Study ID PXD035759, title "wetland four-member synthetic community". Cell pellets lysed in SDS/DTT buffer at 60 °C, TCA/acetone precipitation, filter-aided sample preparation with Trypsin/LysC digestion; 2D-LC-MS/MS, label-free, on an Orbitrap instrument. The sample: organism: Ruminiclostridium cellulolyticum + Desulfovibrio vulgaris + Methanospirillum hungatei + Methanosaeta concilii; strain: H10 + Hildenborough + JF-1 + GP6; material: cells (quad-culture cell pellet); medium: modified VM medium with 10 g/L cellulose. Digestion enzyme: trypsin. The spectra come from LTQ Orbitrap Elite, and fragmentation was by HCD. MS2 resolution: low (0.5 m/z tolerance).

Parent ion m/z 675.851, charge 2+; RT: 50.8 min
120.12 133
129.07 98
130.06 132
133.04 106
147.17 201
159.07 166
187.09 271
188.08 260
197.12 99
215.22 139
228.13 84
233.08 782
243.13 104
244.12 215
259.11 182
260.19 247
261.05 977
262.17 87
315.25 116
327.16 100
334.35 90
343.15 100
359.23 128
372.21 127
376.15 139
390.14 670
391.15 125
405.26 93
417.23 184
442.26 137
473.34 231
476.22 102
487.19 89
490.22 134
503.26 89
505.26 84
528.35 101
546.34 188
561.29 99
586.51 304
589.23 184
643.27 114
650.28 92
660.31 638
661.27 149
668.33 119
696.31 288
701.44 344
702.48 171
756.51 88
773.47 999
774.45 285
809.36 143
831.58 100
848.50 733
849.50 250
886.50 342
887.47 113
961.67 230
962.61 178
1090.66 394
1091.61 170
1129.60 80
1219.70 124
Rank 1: MEELFDINVLK
Estimated confidence: 99%
Mods: none
Bond coverage: 10 of 10
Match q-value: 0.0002
Protein match: Uncharacterized protein (Ccel_0636, B8I793)
Location: 1-11
Species: Ruminiclostridium cellulolyticum
Marked peaks:
ion	m/z
b2	261.05
a2	233.08
y7	848.50
b3	390.14
y9	1090.66
y6	701.44
y5	586.51
y7 isotope	849.50
y2	260.19
y4	473.34
y8	961.67
y1	147.17
y8 isotope	962.61
y6 isotope	702.48
F immonium	120.12
y1-NH3	130.06
y3	359.23
b3-H2O	372.21
b3 isotope	391.15
y10	1219.70
b2-H2O	243.13
y1-H2O	129.07
b5	650.28
b4	503.26